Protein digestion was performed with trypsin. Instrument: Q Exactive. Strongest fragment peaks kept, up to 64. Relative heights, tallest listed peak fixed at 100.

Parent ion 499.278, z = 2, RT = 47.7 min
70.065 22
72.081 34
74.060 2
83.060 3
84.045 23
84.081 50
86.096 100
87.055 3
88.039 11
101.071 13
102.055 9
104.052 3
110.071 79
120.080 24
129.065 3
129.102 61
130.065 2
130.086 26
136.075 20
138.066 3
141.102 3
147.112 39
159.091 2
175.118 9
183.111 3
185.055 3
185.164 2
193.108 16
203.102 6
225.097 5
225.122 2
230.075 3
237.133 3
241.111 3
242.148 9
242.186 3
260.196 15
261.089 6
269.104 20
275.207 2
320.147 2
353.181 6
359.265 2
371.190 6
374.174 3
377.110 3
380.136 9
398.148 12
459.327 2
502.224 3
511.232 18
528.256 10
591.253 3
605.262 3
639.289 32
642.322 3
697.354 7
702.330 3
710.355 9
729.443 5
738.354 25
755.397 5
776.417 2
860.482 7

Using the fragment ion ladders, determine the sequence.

Precursor m/z 499.278 at 2+ works out to 996.541 Da neutral mass.

y ladder, read from the C-terminal end, beginning with water plus a proton (19.018):
y1 147.112: +128.094 = K
y2 260.196: +113.084 = L/I
y3 359.265: +99.069 = V
y? 729.443: +370.178 = a stretch that the mass alone does not identify
y? 860.482: +131.039 = M
MH+ minus the last y ion: 137.07 = H

b fragments, read from the N-terminus, starting with one proton (1.007):
b2 269.104: +268.097 = tentatively H + M, order unknown
b3 398.148: +129.044 = E
b4 511.232: +113.084 = L/I
b5 639.289: +128.057 = Q
b6 738.354: +99.065 = V
Spacing between the final b ion and MH+ minus water: 241.18 = tentatively K + L/I, order unknown

The spectrum is assigned to HMELQVIK, calculated mass 996.543 Da. Telling L from I takes more than these masses.

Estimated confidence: 0.99
Peak identities: 72.081 -> imm V, 84.045 -> imm E-H2O, 84.081 -> imm K-NH3, 86.096 -> imm L/I, 101.071 -> imm Q, 102.055 -> imm E, 104.052 -> imm M, 110.071 -> imm H, 129.102 -> y(1)-H2O+, 130.086 -> y(1)-NH3+, 147.112 -> y(1)+, 241.111 -> a(2)+, 242.148 -> internal-LQ, 242.186 -> y(2)-H2O+, 260.196 -> y(2)+, 261.089 -> internal-ME, 269.104 -> b(2)+, 320.147 -> b(5)++, 353.181 -> internal-ELQ-H2O, 359.265 -> y(3)+, 371.190 -> internal-ELQ, 374.174 -> internal-MEL, 380.136 -> b(3)-H2O+, 398.148 -> b(3)+, 511.232 -> b(4)+, 639.289 -> b(5)+, 729.443 -> y(6)+, 738.354 -> b(6)+, 860.482 -> y(7)+